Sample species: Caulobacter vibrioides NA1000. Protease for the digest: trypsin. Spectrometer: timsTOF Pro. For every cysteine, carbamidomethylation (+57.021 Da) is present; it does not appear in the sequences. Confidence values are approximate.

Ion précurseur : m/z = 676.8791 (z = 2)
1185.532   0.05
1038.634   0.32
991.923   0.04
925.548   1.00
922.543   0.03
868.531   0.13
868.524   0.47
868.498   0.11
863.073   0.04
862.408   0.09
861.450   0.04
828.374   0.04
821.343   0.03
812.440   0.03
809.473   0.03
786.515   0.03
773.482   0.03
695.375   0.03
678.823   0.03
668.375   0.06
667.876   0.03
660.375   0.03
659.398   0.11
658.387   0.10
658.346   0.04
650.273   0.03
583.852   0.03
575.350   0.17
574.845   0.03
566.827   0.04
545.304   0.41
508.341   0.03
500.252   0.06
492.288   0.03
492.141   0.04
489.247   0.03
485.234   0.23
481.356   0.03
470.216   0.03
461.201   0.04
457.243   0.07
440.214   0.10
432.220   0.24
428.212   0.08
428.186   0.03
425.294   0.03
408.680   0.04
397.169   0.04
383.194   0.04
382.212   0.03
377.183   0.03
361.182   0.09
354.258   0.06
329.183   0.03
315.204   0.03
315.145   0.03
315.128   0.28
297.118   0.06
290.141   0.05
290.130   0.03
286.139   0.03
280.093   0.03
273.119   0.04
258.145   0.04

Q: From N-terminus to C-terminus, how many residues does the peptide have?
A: The peptide is 13 residues long.

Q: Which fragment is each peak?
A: y2 = 290.141, y3 = 361.182, y4 = 432.220, y5 = 545.304, y6 = 658.387, y8 = 868.524, y9 = 925.548, y10 = 1038.634, y11²⁺ = 583.852, b3 = 315.128, b4 = 428.212, b5 = 485.234, b7 = 695.375, y2-NH3 = 273.119, y11-H2O²⁺ = 574.845, b3-H2O = 297.118, a5 = 457.243, p-H2O²⁺ = 667.876, p-NH3²⁺ = 668.375

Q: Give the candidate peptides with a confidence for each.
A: {"DAQLGPLLIAADR": 0.99}

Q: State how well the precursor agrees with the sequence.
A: Using the theoretical m/z of 676.8803, one obtains an error of -1.7 ppm.

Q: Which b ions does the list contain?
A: b3, b4, b5 and b7.

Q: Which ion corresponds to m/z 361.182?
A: m/z 361.182: y3, the last 3 residues (ADR), charge 1+.